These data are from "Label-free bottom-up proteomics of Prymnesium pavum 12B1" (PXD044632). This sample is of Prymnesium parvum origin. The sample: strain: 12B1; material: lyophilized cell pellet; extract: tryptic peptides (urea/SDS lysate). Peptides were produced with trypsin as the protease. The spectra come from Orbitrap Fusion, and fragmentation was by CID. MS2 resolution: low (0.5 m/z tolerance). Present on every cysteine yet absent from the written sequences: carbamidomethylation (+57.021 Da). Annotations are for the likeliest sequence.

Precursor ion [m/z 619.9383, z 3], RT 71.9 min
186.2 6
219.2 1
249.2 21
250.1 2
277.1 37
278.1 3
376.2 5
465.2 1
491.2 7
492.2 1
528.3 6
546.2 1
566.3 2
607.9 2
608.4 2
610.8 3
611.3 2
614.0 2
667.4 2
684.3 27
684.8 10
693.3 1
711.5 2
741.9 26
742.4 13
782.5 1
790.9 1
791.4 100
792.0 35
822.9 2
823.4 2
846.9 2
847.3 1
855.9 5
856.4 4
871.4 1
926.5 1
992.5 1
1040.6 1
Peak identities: 249.2 -> a2 | 277.1 -> b2 | 376.2 -> b3 | 491.2 -> b4 | 492.2 -> b4 13C | 607.9 -> b10-18^2 | 614.0 -> parent-18^3 | 684.3 -> y11^2 | 741.9 -> y12^2 | 791.4 -> y13^2 | 846.9 -> y14-18^2 | 855.9 -> y14^2 | 926.5 -> y7
Putative peptide: FEVDPTENYHNYAMK
Confidence: almost certain
Mods: none
Theoretical neutral mass: 1856.8039 Da
Matched intensity: 69%
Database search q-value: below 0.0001
From protein: GH16 domain-containing protein (AB1Y20_003071, A0AB34JCJ9)
Protein positions: 472-486
Organism: Prymnesium parvum
Order taken from the database: P5-N8, Y9-K15